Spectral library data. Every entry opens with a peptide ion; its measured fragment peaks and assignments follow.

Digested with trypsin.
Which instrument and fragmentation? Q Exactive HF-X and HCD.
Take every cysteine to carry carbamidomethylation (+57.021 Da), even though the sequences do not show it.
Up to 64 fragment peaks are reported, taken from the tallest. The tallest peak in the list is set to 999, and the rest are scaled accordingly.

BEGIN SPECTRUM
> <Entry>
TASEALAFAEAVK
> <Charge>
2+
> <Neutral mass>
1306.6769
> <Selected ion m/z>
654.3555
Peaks
101.073(109) | 102.057(41) (imm(E)) | 119.051(51) | 120.083(132) (imm(F)) | 129.104(249) (y1-H2O)
130.067(40) | 130.088(72) (y1-NH3) | 136.078(999) | 145.099(312) (a2) | 147.115(147) (y1)
159.094(72) | 173.095(266) (b2) | 173.131(819) | 189.090(49) | 201.126(206)
217.085(121) | 217.136(146) | 226.122(78) | 242.117(50) (b3-H2O) | 244.132(102)
245.132(101) | 246.184(39) (y2) | 257.165(44) | 258.148(81) | 260.128(57) (b3)
270.112(43) (internal ASE-H2O) | 275.175(60) | 276.138(56) | 277.121(47) | 288.123(142) (internal ASE)
317.223(58) (y3) | 371.159(48) (b4-H2O) | 374.175(84) | 406.165(71) | 422.246(128)
442.198(67) (b5-H2O) | 444.252(39) | 446.268(46) (y4) | 462.733(262) | 496.239(48)
503.220(113) | 517.307(65) (y5) | 551.290(101) | 559.255(40) | 630.333(52)
650.287(66) | 656.275(51) | 664.376(139) (y6) | 673.302(65) | 680.334(157)
735.413(245) (y7) | 759.366(51) | 791.345(55) | 808.374(40) | 819.342(40)
827.404(226) | 848.499(175) (y8) | 856.397(42) | 873.421(161) | 919.538(156) (y9)
924.458(508) | 1036.484(46) | 1048.582(49) (y10) | 1135.615(131) (y11)
END SPECTRUM
Posterior probability: 99%

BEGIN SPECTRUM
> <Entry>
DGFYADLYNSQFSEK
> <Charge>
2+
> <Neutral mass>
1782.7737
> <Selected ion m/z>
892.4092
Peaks
120.083(999) (imm(F)) | 129.104(55) (y1-H2O) | 130.089(35) (y1-NH3) | 136.078(377) (imm(Y)) | 147.115(87) (y1)
173.058(37) (b2) | 204.138(34) | 207.116(101) (internal YA-CO) | 228.137(32) | 235.111(177) (internal YA)
258.148(43) (y2-H2O) | 275.106(82) | 276.163(38) (y2) | 283.148(55) (internal FY-CO) | 292.133(86) (a3)
293.118(28) | 300.918(30) | 305.187(33) | 311.143(39) (internal FY) | 318.185(63)
320.128(631) (b3) | 346.143(55) | 350.139(180) (internal YAD) | 363.195(160) (y3) | 368.164(36) (internal GFY)
374.180(36) | 388.194(29) | 442.169(37) | 455.195(48) (a4) | 463.225(50) (internal YADL)
483.193(95) (b4) | 491.270(52) | 510.263(189) (y4) | 526.236(67) (a5) | 545.290(35)
554.230(72) (b5) | 620.310(58) (y5-H2O) | 621.294(30) (y5-NH3) | 638.323(54) (y5) | 651.245(41) (b6-H2O)
669.257(61) (b6) | 725.356(163) (y6) | 782.351(50) (b7) | 822.383(37) | 839.402(269) (y7)
847.451(33) | 950.992(107) | 951.481(100) | 985.448(34) (y8-NH3) | 986.500(52)
1002.467(443) (y8) | 1045.555(90) | 1062.535(29) | 1115.551(195) (y9) | 1158.637(38)
1176.587(44) | 1213.560(41) (y10-NH3) | 1229.671(33) | 1230.580(368) (y10) | 1284.595(29) (y11-NH3)
1301.618(325) (y11) | 1323.644(37) | 1451.720(33) | 1464.685(114) (y12)
END SPECTRUM
Posterior probability: 99%